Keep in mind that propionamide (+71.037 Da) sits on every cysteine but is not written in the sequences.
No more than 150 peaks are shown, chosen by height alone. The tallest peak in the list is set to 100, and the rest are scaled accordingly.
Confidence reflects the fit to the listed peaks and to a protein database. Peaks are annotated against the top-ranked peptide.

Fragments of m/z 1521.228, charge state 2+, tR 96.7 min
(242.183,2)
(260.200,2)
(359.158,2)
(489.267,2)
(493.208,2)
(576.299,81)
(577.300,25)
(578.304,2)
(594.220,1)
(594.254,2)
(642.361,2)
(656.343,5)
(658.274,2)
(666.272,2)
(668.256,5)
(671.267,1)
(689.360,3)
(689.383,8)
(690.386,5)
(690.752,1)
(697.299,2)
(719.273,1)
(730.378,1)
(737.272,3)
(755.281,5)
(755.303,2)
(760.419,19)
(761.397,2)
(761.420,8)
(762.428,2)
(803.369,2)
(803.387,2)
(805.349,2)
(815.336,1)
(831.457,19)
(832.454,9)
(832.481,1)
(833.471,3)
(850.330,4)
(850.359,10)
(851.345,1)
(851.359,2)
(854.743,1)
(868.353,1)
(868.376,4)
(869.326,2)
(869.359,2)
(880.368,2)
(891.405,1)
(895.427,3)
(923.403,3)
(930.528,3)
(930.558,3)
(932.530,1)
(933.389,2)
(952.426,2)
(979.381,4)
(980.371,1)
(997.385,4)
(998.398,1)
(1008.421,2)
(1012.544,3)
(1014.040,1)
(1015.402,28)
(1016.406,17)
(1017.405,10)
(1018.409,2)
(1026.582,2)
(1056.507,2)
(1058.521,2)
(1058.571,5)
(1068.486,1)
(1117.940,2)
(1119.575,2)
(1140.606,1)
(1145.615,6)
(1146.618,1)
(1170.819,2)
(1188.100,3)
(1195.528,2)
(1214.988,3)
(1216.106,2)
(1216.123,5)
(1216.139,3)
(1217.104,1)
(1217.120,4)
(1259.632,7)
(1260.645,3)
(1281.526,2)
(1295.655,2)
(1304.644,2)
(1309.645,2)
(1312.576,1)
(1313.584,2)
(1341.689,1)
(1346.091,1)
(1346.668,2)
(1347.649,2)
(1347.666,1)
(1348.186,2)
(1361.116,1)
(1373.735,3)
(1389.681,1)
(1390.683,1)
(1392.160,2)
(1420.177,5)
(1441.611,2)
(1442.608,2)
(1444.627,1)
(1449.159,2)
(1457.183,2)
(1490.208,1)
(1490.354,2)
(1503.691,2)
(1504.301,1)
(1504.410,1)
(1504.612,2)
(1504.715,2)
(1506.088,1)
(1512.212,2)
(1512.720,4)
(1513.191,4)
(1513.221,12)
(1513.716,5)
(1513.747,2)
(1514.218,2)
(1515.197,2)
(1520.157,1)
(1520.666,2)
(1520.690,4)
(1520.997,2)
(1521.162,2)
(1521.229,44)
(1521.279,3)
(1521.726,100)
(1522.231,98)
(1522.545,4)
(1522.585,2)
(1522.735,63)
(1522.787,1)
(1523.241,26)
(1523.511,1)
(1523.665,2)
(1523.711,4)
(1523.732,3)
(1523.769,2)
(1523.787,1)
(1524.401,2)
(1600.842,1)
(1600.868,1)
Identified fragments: 260.200 (y2) | 489.267 (y4) | 576.299 (y5) | 689.383 (y6) | 760.419 (y7) | 831.457 (y8) | 930.528 (y9) | 1058.571 (y10) | 1145.615 (y11) | 1373.735 (y13) | 1600.842 (y15) | 1014.040 (y19(2+)) | 1015.402 (b10) | 1312.576 (b13) | 1441.611 (b14) | 997.385 (b10-H2O) | 1512.212 (precursor-H2O(2+)) | 1512.720 (precursor-NH3(2+)) | 1521.229 (precursor(2+)) | 577.300 (y5+i) | 578.304 (y5+2i) | 690.386 (y6+i) | 761.420 (y7+i) | 762.428 (y7+2i) | 832.454 (y8+i) | 1016.406 (b10+i) | 1017.405 (b10+2i) | 1018.409 (b10+3i) | 1146.618 (y11+i) | 1442.608 (b14+i) | 1513.221 (precursor-NH3(2+)+i) | 1513.716 (precursor-NH3(2+)+2i) | 1514.218 (precursor-NH3(2+)+3i) | 1521.726 (precursor(2+)+i) | 1522.231 (precursor(2+)+2i) | 1522.735 (precursor(2+)+3i)
Possible peptides:
1) (fo)-SYSSSSGSLMPSLENLDLSQVAAISNDLK	30%
Neutral mass: 3040.441 Da

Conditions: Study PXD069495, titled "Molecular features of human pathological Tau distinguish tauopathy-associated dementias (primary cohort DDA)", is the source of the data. Sample organism: Homo sapiens. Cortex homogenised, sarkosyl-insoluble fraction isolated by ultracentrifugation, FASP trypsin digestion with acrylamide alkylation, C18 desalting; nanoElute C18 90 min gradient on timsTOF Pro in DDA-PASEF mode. Proteins were proteolysed with trypsin. Instrument = timsTOF Pro.